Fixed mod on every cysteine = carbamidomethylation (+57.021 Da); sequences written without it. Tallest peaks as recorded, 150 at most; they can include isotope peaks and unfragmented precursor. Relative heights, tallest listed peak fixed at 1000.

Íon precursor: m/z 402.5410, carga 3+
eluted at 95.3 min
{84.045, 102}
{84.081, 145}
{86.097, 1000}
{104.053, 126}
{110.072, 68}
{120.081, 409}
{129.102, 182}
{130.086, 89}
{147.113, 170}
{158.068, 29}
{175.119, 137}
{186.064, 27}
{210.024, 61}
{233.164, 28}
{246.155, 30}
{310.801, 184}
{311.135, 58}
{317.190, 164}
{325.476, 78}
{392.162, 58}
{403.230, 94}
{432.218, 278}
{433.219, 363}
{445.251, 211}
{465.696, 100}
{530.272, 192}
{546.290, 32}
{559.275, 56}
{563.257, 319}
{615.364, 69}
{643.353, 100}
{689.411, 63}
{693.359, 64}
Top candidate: RFEPIMDAAR
Confidence: 0.99
Modifications: none
Chemical formula: C52H84N16O15S
Monoisotopic mass: 1204.6023 Da
Share of listed intensity explained: 63%
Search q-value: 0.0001
Annotated peaks:
* 175.12 = y1+
* 246.16 = y2+
* 317.19 = y3+
* 432.22 = y4+
* 563.26 = y5+
* 433.22 = b3+
* 530.27 = b4+
* 643.35 = b5+
* 84.05 = Imm-E-H2O
* 86.10 = Imm-L/I
* 104.05 = Imm-M
* 120.08 = Imm-F

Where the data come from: Species sampled: Pseudomonas putida KT2440. Sample details: strain: PaW85 (KT2440 isogenic); material: whole cells; genotype: truA deletion; medium: M9 glucose + casamino acids; time: mid-log phase. Proteins were cut into peptides with trypsin. What were the spectra measured on? LTQ Orbitrap XL.